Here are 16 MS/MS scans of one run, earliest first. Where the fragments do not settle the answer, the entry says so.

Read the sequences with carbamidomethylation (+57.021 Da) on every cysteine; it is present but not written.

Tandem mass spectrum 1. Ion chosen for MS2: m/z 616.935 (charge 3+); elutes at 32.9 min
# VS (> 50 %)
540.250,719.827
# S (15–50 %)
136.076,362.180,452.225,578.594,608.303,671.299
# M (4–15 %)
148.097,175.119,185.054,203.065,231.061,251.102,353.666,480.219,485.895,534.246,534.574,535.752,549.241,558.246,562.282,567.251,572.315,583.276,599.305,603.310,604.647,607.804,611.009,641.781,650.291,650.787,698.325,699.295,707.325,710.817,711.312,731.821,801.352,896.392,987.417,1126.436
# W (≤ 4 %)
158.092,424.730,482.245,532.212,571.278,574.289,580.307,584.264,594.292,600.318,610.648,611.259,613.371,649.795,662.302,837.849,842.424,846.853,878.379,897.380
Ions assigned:
Y immonium	136.076
y1-NH3	158.092
y1	175.119
a2	203.065
b2	231.061
y6-NH3++	353.666
y6++	362.180
y4	452.225
y13+++	485.895
y14+++	540.250
y5-H2O	549.241
y10++	558.246
y5	567.251
y15+++	578.594
precursor-NH3+++	611.259
b11++	641.781
y12-NH3++	671.299
b12++	699.295
y13-NH3++	719.827
y14-NH3++	801.352
b15++	837.849
y8-NH3	878.379
b10	1126.436
Interpretation: DDYPSRGYGDRDGYGR
Certainty: high, 90%
Chemical formula: C77H109N25O29; Matched intensity: 61%; Backbone bonds with an ion: 8 of 15; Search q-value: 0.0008

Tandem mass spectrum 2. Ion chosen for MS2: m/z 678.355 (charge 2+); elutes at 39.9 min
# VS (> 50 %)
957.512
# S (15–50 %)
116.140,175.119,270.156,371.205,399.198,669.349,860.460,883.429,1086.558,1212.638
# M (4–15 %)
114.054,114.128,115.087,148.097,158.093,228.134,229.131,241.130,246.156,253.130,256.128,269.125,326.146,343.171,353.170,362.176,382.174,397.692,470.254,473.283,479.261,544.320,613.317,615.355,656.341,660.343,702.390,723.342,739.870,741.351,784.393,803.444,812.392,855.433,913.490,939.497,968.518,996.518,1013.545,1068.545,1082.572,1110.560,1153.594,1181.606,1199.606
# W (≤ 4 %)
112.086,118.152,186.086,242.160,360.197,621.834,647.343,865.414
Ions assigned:
R-NH3 immonium	112.086
b1	114.054
y1-NH3	158.093
y1	175.119
int NA	186.086
int LN	228.134
y2-NH3	229.131
a2	242.160
y2	246.156
b2-NH3	253.130
int PGT	256.128
b2	270.156
y3-NH3	343.171
y3	360.197
b7-H2O++	362.176
a3	371.205
b3-NH3	382.174
b8-H2O++	397.692
b3	399.198
y10-H2O++	470.254
y4	473.283
y10++	479.261
y5	544.320
y12-NH3++	613.317
y6	615.355
y12++	621.834
precursor-H2O++	669.349
y7	702.390
b7-H2O	723.342
b7	741.351
a8	784.393
y8	803.444
b8	812.392
a9	855.433
y9	860.460
b9-H2O	865.414
b9	883.429
y10-H2O	939.497
y10	957.512
a10	968.518
b10	996.518
y11-H2O	1068.545
y11	1086.558
b11	1110.560
a12	1153.594
b12	1181.606
Interpretation: (ac)-AREPGTSAALNAR
Certainty: very high, 99%
Chemical formula: C55H94N20O20; Matched intensity: 81%; Backbone bonds with an ion: 12 of 12; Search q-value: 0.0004

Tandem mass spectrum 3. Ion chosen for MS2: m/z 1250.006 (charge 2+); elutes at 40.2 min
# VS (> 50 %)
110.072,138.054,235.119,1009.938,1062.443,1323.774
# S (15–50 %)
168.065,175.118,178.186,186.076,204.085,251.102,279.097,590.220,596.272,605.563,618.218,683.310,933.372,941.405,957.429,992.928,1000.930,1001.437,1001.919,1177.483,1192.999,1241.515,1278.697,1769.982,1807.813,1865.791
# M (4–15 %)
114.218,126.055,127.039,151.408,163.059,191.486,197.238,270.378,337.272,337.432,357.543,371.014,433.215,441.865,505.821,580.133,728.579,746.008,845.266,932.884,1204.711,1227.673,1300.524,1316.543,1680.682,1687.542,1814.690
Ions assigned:
H immonium	110.072
y1	175.118
int HP	235.119
a2	251.102
b2	279.097
y4	433.215
a5	590.220
y5	596.272
b5	618.218
y6	683.310
y17-NH3++	932.884
y17++	941.405
y18-H2O++	1000.930
y18-NH3++	1001.437
y18++	1009.938
y9	1062.443
y10	1177.483
precursor-NH3++	1241.515
y11-NH3	1316.543
y15-NH3	1680.682
Interpretation: DYSDHPSGGSYRDSYESYGNSR
Certainty: high, 90%
Chemical formula: C104H143N31O42; Matched intensity: 51%; Backbone bonds with an ion: 9 of 21; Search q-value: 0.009

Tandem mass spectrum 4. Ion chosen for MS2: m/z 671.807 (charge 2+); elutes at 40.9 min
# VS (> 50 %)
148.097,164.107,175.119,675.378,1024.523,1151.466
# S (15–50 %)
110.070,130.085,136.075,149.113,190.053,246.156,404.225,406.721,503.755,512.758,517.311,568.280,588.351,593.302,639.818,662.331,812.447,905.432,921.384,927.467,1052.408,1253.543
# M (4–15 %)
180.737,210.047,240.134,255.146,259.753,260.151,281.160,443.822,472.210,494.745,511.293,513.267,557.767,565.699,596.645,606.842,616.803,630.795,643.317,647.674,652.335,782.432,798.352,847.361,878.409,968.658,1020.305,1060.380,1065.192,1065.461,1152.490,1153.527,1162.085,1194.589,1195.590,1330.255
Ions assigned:
H immonium	110.070
y1	175.119
b1	190.053
y2	246.156
y4	404.225
y8++	406.721
y10-H2O++	503.755
y10++	512.758
y5	517.311
y11-H2O++	568.280
y6	588.351
y7	675.378
y8	812.447
b8-H2O	921.384
y9	927.467
y10	1024.523
Interpretation: (ac)-M(ox)EPDHSALSAAR
Certainty: very high, 99%
Chemical formula: C54H87N17O21S; Matched intensity: 39%; Backbone bonds with an ion: 10 of 11; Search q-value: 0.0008

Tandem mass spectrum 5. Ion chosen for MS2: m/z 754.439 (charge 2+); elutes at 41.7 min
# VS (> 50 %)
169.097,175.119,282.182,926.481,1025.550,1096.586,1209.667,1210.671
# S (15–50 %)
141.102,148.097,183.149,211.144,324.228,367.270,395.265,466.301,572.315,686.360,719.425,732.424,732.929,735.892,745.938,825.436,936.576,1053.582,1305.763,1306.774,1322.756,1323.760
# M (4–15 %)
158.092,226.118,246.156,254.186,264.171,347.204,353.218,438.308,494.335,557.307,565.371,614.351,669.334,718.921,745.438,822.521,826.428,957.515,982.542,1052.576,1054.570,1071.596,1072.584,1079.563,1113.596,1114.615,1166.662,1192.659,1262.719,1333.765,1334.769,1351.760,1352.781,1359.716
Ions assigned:
a2	141.102
y1-NH3	158.092
b2	169.097
y1	175.119
int PI-CO	183.149
int PI	211.144
int PQ	226.118
y2	246.156
a3	254.186
b3-H2O	264.171
b3	282.182
int PII	324.228
y3	347.204
a4	367.270
b4	395.265
a5	438.308
b5	466.301
int PIIAV	494.335
y10++	557.307
b6	565.371
y5	572.315
y6-NH3	669.334
y6	686.360
y13++	718.921
y13++ M+1	719.425
precursor-H2O++	745.438
b8	822.521
y7-NH3	825.436
y8-NH3	926.481
y9-NH3	1025.550
y10-NH3	1096.586
y11-NH3	1209.667
y11-NH3 M+1	1210.671
b12	1262.719
a13	1305.763
a13 M+1	1306.774
y12-NH3	1322.756
y12-NH3 M+1	1323.760
b13	1333.765
b13 M+1	1334.769
Interpretation: APIIAVTRNPQTAR
Certainty: very high, 99%
Chemical formula: C65H114N22O19; Matched intensity: 76%; Backbone bonds with an ion: 11 of 13; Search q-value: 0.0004

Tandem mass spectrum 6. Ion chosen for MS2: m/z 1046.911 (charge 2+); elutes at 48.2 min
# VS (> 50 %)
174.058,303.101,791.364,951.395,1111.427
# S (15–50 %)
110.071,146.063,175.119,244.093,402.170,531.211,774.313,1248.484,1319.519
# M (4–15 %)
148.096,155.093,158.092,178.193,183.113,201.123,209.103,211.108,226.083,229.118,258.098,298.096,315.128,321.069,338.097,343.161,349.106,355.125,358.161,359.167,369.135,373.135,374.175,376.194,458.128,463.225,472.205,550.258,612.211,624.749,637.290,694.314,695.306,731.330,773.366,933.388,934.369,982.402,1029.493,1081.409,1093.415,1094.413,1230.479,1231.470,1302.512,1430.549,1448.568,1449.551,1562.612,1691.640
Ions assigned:
H immonium	110.071
a1	146.063
y1-NH3	158.092
b1	174.058
y1	175.119
int EV-CO	201.123
int AH	209.103
int EV-H2O	211.108
int EN-H2O	226.083
int EV	229.118
int EN	244.093
int HC	298.096
b2	303.101
int NEA	315.128
int CC	321.069
int VEN	343.161
int ENE-H2O	355.125
int EVE	358.161
y4-NH3	359.167
int AHC	369.135
int ENE	373.135
a3	374.175
y4	376.194
b3	402.170
int HCC	458.128
y5	463.225
int EVEN	472.205
b4	531.211
y6	550.258
y12++	624.749
y7	637.290
y8	694.314
y9	791.364
y10-H2O	933.388
y10-NH3	934.369
y10	951.395
b8	982.402
y11-H2O	1093.415
y11	1111.427
y12-H2O	1230.479
y12-NH3	1231.470
y12	1248.484
y13	1319.519
y14-H2O	1430.549
y14	1448.568
y15	1562.612
y16	1691.640
Interpretation: (ac)-MEVENEAHCCPGSSSGGSR
Certainty: very high, 99%
Chemical formula: C79H125N27O34S3; Matched intensity: 87%; Backbone bonds with an ion: 16 of 18; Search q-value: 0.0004

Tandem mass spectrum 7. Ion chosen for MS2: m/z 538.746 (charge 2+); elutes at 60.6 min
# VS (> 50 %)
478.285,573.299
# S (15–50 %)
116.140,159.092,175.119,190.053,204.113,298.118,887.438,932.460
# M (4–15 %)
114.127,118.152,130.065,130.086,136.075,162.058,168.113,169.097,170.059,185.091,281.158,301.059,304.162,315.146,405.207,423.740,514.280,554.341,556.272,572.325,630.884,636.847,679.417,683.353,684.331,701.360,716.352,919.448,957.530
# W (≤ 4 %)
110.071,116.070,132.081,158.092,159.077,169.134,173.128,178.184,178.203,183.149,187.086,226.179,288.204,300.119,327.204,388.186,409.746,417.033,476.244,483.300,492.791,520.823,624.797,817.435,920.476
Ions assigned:
y1-NH3	158.092
W immonium	159.092
a1	162.058
int PA	169.097
y1	175.119
b1	190.053
y2	304.162
int WQ	315.146
y3-NH3	388.186
y3	405.207
y4	476.244
y5-NH3	556.272
y5	573.299
y6-H2O	683.353
y6-NH3	684.331
y6	701.360
y7	887.438
Interpretation: (ac)-M(ox)WQPATER
Certainty: very high, 99%
Chemical formula: C46H69N13O15S; Matched intensity: 45%; Backbone bonds with an ion: 7 of 7; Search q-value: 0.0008

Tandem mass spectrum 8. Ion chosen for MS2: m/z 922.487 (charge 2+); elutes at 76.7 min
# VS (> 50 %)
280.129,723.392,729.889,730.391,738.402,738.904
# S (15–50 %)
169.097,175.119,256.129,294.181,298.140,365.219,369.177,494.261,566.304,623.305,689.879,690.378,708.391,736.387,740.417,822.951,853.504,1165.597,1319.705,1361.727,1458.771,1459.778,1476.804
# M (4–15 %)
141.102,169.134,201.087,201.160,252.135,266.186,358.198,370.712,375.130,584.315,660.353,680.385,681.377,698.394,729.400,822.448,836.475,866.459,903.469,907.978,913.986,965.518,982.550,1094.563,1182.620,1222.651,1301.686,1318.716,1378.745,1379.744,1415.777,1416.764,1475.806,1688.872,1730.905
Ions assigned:
int PA-CO	141.102
int PA	169.097
y1	175.119
b2	201.087
int PGP	252.135
int SPA	256.129
b3-H2O	280.129
int PPV	294.181
b3	298.140
int APPV	365.219
b4	369.177
int PPVAE	494.261
int PGPASR	566.304
int PPVAEE	623.305
y13++	689.879
y13++ M+1	690.378
y7-NH3	723.392
y14-H2O++	729.400
y14-NH3++	729.889
y14-NH3++ M+1	730.391
y14++	738.402
y14++ M+1	738.904
y7	740.417
y16++	822.448
y16++ M+1	822.951
y8-NH3	836.475
y8	853.504
y9-NH3	965.518
y9	982.550
y10-NH3	1094.563
y11-NH3	1165.597
y11	1182.620
y13-NH3	1361.727
y13	1378.745
y13 M+1	1379.744
y14-NH3	1458.771
y14-NH3 M+1	1459.778
y14	1475.806
y14 M+1	1476.804
Interpretation: (ac)-ASPAPPVAEELPGPASRR
Certainty: very high, 99%
Chemical formula: C80H130N24O26; Matched intensity: 78%; Backbone bonds with an ion: 9 of 17; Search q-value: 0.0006

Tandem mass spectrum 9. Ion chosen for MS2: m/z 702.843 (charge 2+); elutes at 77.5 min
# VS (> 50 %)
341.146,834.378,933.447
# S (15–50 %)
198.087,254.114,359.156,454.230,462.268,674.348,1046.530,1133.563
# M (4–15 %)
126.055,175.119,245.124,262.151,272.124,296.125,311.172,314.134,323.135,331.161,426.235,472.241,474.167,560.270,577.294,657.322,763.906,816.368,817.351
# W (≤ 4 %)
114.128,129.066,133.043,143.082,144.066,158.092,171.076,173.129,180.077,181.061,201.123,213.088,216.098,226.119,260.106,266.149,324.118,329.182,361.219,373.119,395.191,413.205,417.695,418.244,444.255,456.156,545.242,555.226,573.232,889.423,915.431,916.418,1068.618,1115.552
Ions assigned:
C(cam) immonium	133.043
b1	144.066
y1-NH3	158.092
int SL-CO	173.129
y1	175.119
int QS-H2O	198.087
int SL	201.123
int PD	213.088
int QS	216.098
y2-NH3	245.124
b2-H2O	254.114
int VC	260.106
y2	262.151
b2	272.124
int PDT-H2O	296.125
int QSL-H2O	311.172
int PDT	314.134
int QSL	329.182
a3	331.161
b3-H2O	341.146
b3	359.156
y3	361.219
int CPD	373.119
int PDTV	413.205
y7++	417.695
y4-H2O	444.255
b4-H2O	454.230
y4	462.268
b4	472.241
int CPDT	474.167
y5-NH3	560.270
y5	577.294
y6-NH3	657.322
y6	674.348
y7-H2O	816.368
y7-NH3	817.351
y7	834.378
y8-H2O	915.431
y8-NH3	916.418
y8	933.447
y9	1046.530
y10-H2O	1115.552
y10	1133.563
Interpretation: (ac)-TQSLVCPDTVSR
Certainty: very high, 99%
Chemical formula: C57H97N17O22S; Matched intensity: 90%; Backbone bonds with an ion: 11 of 11; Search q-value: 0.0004

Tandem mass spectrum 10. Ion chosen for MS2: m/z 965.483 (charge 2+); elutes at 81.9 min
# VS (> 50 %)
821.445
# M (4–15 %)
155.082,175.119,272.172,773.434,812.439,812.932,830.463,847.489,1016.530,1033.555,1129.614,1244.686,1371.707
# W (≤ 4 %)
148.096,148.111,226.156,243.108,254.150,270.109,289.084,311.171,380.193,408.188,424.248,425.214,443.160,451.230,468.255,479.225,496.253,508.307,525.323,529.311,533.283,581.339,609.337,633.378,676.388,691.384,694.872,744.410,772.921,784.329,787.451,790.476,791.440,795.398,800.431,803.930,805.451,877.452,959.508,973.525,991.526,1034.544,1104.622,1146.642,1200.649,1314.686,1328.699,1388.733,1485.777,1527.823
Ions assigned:
int PG	155.082
y1	175.119
int GNA	243.108
int PGV	254.150
int DPG	270.109
y2	272.172
b2	289.084
int PGVG	311.171
int PGVGN	425.214
b4	443.160
int PGVGNA	496.253
y4	525.323
y12++	609.337
y6-NH3	676.388
y14++	694.872
y15++	744.410
y16++	772.921
y7-NH3	773.434
b8	784.329
y7	790.476
y17-H2O++	812.439
y17-NH3++	812.932
y17++	821.445
y8-NH3	830.463
y8	847.489
y9-NH3	959.508
y10-NH3	1016.530
y10	1033.555
y11-NH3	1129.614
y11	1146.642
y12-NH3	1200.649
y13-NH3	1314.686
y14-NH3	1371.707
y14	1388.733
y16-NH3	1527.823
Interpretation: (ac)-MDPGVGNALGEGPPAPRPR
Certainty: very high, 99%
Chemical formula: C82H132N26O26S; Matched intensity: 76%; Backbone bonds with an ion: 12 of 18; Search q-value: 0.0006

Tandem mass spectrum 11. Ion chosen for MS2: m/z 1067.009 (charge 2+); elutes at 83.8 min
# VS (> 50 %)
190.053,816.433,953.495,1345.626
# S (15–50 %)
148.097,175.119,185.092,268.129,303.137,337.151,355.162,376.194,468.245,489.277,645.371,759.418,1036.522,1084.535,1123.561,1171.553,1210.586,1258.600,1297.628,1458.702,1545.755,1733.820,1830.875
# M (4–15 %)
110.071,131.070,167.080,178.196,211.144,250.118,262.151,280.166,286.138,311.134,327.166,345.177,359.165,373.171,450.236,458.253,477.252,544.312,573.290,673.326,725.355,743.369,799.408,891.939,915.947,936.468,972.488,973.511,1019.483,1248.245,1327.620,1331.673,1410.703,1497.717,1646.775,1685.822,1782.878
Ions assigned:
H immonium	110.071
int PS-H2O	167.080
y1	175.119
int PS	185.092
b1	190.053
int LP	211.144
y2	262.151
int PST-H2O	268.129
int PST	286.138
b2	303.137
y3-NH3	359.165
int PSTS	373.171
y3	376.194
y4	489.277
int PSTSLS	573.290
y6	645.371
y13++	673.326
y7	759.418
y8-NH3	799.408
y8	816.433
y18++	915.947
y9-NH3	936.468
y9	953.495
y19++	972.488
y10	1084.535
y11	1171.553
y12	1258.600
y13-H2O	1327.620
y13	1345.626
y14	1458.702
y15	1545.755
y16	1646.775
y17	1733.820
y18	1830.875
Interpretation: (ac)-M(ox)LPSTSLSSSMHGNGVLNSR
Certainty: very high, 99%
Chemical formula: C86H145N27O32S2; Matched intensity: 69%; Backbone bonds with an ion: 18 of 19; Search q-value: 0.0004

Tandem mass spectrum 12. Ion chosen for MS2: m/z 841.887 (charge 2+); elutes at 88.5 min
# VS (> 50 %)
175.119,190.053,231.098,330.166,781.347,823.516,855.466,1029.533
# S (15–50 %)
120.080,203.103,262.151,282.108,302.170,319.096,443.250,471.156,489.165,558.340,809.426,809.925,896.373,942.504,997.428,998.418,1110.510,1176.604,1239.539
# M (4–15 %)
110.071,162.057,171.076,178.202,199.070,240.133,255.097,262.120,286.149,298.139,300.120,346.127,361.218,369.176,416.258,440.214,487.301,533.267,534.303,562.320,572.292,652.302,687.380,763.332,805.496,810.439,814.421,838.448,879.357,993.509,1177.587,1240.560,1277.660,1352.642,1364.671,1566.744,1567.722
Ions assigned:
F immonium	120.080
a1	162.057
y1	175.119
b1	190.053
b2-CH4SO	255.097
y2-NH3	286.149
int PAE	298.139
b2	319.096
int PAEA	369.176
y3	416.258
int PAEAA	440.214
y4	487.301
b4-H2O	489.165
y5	558.340
y6	687.380
y8-NH3	838.448
y8	855.466
y9	942.504
y10	1029.533
y11	1176.604
y12	1277.660
y13	1364.671
Interpretation: (ac)-M(ox)ESTFSSPAEAALQR
Certainty: very high, 99%
Chemical formula: C70H111N19O27S; Matched intensity: 43%; Backbone bonds with an ion: 12 of 14; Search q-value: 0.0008

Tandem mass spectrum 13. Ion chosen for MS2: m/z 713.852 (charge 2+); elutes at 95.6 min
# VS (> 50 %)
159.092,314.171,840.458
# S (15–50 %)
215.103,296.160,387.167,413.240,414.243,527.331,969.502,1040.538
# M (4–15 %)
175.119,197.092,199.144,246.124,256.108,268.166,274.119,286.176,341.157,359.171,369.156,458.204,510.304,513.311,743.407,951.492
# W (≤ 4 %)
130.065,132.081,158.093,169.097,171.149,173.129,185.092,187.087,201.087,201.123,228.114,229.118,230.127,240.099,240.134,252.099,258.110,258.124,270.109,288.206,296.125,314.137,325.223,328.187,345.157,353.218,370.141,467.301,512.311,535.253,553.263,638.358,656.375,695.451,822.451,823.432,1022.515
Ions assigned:
y1-NH3	158.093
W immonium	159.092
int PA	169.097
y1	175.119
int PS	185.092
b2	201.087
int WA-CO	230.127
int PAA	240.134
int SW-CO	246.124
int SW-H2O	256.108
int WA	258.124
int SW	274.119
y2	288.206
int EPS-H2O	296.125
int EPS	314.137
int SWA	345.157
int PAAL	353.218
a3	359.171
b3-H2O	369.156
b3	387.167
b4	458.204
y5-NH3	510.304
y5	527.331
int PSEPAA	553.263
y6-H2O	638.358
y6	656.375
y7	743.407
y8-H2O	822.451
y8-NH3	823.432
y8	840.458
y9-H2O	951.492
y9	969.502
y10	1040.538
Interpretation: (ac)-ASWAEPSEPAALR
Certainty: very high, 99%
Chemical formula: C63H95N17O21; Matched intensity: 57%; Backbone bonds with an ion: 9 of 12; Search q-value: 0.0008

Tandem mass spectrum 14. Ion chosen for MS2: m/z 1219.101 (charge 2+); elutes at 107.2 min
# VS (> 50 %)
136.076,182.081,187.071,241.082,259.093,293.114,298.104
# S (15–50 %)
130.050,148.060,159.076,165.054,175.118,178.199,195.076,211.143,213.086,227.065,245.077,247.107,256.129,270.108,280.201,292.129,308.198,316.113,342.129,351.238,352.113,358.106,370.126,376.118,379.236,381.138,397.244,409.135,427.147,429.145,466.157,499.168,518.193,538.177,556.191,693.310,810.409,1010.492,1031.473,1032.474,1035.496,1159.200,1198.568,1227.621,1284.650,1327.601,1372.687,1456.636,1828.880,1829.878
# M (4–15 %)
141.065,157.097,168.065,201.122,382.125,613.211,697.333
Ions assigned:
b1	130.050
y1	175.118
b2-H2O	213.086
y12	1227.621
y13	1284.650
y19	1828.880
y19 M+1	1829.878
Interpretation: (ac)-STPPLAPTGMASGPFGGPQAQQAAR
Certainty: low, 60%
Lower-ranked matches: EDHRAMFWICLLCRLGFGR, very low, 10%
More than one sequence is compatible with the scan.

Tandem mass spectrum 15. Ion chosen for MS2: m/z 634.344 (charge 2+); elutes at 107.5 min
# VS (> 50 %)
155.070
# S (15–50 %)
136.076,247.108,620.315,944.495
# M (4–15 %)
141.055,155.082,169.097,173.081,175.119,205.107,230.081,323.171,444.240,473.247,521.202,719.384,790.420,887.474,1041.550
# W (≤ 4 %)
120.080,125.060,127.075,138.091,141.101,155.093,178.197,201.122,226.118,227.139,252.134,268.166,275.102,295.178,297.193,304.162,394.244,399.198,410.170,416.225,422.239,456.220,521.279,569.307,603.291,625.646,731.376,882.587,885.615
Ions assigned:
F immonium	120.080
y1	175.119
int GPA	226.118
b2	227.139
int PGP	252.134
int LPG	268.166
int PGPA	323.171
y4-NH3	399.198
y4	416.225
int PGPAV	422.239
y9++	444.240
y5-NH3	456.220
y5	473.247
y11++	521.279
y12-NH3++	569.307
y6-NH3	603.291
y6	620.315
y7	719.384
y8	790.420
y9	887.474
y10	944.495
y11	1041.550
Interpretation: (ac)-ALPGPAVFGPGSR
Certainty: very high, 99%
Chemical formula: C58H90N16O16; Matched intensity: 38%; Backbone bonds with an ion: 9 of 12; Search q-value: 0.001

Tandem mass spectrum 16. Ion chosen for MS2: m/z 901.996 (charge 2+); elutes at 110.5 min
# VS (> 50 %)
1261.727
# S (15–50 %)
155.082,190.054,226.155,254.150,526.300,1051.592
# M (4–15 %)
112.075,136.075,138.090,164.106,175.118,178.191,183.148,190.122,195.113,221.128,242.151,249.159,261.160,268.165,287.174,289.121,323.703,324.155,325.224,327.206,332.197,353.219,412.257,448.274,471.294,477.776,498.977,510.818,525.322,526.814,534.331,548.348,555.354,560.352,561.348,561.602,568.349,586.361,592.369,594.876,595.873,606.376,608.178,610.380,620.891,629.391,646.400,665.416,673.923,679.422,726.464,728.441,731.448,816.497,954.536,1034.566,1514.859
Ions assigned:
y1	175.118
b1	190.054
int VPG	254.150
b2	289.121
int PPE	324.155
int VPGV	353.219
y8++	477.776
y9++	526.300
y6	728.441
y8	954.536
y9-NH3	1034.566
y9	1051.592
y11	1261.727
y14	1514.859
Interpretation: (ac)-M(ox)VPGVPLPPEIQLAQR
Certainty: high, 90%
Chemical formula: C81H135N21O23S; Matched intensity: 46%; Backbone bonds with an ion: 7 of 15; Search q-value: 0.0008

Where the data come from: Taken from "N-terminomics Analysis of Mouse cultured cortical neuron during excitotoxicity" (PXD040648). Origin (species): Mus musculus. RIPA lysates, acetone precipitation, reduction/alkylation, light/heavy formaldehyde dimethylation, 1:1 mixing, trypsin digestion, polyglycerol-aldehyde negative selection of N-terminal peptides (TAILS), SDB-RPS desalting, fractionation, LC-MS/MS on LTQ-Orbitrap. Recorded for this sample: strain: C57BL/6; material: primary cortical neurons (embryonic, 7 days in vitro); medium: neurobasal medium with B27; extract: N-terminal peptide enrichment (TAILS); fraction: fraction 1. Proteins were digested with trypsin. The instrument was LTQ Orbitrap, and the fragmentation method was HCD.